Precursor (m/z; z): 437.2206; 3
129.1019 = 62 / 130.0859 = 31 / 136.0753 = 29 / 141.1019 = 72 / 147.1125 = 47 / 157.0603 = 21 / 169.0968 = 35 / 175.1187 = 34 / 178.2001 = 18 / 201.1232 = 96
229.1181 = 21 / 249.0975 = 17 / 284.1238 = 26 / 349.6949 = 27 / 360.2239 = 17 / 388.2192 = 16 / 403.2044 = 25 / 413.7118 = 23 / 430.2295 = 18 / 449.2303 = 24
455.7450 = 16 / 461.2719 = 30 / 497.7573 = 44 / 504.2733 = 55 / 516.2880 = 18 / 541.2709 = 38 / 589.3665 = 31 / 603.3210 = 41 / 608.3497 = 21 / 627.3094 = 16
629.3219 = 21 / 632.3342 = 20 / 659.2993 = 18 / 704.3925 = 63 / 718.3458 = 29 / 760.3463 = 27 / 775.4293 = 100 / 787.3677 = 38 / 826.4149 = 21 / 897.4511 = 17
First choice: DLSPAGHEEAKR
Estimated confidence: 99%
Modifications: none
Calculated mass: 1308.6422 Da
Mass error: -1.7 ppm
Share of listed intensity explained: 23%
Observed mass: 1308.640 Da
Specificity: one end was not made by the enzyme
Matched peaks:
mz,ion
175.1187,y1
201.1232,a2
229.1181,b2
413.7118,y7^2
449.2303,y8^2
497.7573,y9^2
632.3342,y5
826.4149,y7
897.4511,y8

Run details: The origin of the sample is Homo sapiens. The sample: material: hemodialysis membrane eluate; clinical group: end stage renal disease; treatment: hemodialysis; extract: chaotropic buffer elution; method: Orbitrap Fusion Lumos. Digestion protease: trypsin. Fragment ions were generated by HCD.